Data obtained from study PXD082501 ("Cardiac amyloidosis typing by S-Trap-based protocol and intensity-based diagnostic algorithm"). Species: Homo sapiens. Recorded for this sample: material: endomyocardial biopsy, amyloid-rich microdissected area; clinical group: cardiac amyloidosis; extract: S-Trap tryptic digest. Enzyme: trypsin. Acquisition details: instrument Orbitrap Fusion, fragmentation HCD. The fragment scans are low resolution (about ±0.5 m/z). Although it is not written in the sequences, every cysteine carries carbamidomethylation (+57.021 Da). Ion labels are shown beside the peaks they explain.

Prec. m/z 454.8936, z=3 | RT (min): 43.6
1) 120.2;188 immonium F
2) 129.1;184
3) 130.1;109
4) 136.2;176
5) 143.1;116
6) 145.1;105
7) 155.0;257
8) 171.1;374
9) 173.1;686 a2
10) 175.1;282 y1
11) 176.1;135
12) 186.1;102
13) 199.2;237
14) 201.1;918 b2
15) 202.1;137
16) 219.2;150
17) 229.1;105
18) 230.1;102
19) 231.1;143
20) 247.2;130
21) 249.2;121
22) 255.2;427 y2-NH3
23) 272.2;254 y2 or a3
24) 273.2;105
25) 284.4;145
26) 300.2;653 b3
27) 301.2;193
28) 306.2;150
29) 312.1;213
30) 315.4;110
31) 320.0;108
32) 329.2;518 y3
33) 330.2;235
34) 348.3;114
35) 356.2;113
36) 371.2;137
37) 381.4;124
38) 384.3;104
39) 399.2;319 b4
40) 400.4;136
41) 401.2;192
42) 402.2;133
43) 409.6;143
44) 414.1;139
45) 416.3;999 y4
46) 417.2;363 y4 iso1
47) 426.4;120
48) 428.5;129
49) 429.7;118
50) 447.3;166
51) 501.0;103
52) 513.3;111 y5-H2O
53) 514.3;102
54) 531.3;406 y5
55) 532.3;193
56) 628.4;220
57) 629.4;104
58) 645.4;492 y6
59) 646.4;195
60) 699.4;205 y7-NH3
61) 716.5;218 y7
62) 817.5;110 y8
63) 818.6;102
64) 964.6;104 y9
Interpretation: AEVVFTANDSGPR
Confidence in the match: 99%
Modifications: none; Molecular formula: C58H91N17O21; Precursor mass error: +1.0 ppm; Bonds covered: 10 of 12; Observed mass: 1361.659 Da; Residues the ladder does not order: A1-E2, G11-P12